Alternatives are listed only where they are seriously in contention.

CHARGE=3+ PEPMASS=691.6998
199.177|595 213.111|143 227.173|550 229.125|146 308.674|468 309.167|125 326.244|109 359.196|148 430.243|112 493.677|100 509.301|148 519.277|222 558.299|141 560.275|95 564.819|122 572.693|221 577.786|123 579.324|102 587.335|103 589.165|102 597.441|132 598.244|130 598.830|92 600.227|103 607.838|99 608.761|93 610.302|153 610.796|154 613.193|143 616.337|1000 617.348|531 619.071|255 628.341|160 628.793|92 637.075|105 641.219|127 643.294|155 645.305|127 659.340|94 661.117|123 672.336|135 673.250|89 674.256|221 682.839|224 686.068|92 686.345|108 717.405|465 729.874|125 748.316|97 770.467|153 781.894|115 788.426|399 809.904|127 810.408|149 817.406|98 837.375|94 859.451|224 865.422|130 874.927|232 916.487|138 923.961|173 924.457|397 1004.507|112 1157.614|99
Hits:
#1 LLVEGEKETASGAATPSLGSR (0.90)
Calculated monoisotopic mass: 2072.0750 Da; Precursor error: +1.3 ppm; Explained intensity: 37%; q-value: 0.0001; Organism: Toxoplasma gondii
Labelled peaks: 616.337 is y6 | 199.177 is a2 | 227.173 is b2 | 308.674 is y6^2+ | 788.426 is y8 | 859.451 is y9 | 923.961 is y19^2+ | 810.408 is y17^2+ iso1 | 359.196 is y7^2+ | 916.487 is y10 | 865.422 is y18-H2O^2+ | 809.904 is y17^2+ | 430.243 is y9^2+ | 326.244 is b3 | 1157.614 is b11

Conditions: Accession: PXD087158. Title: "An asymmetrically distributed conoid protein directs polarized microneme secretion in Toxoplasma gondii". The origin of the sample is Toxoplasma gondii ME49. Sample details: extract: streptavidin enrichment of biotinylated proteins, in-gel tryptic digest. Cleaved with trypsin.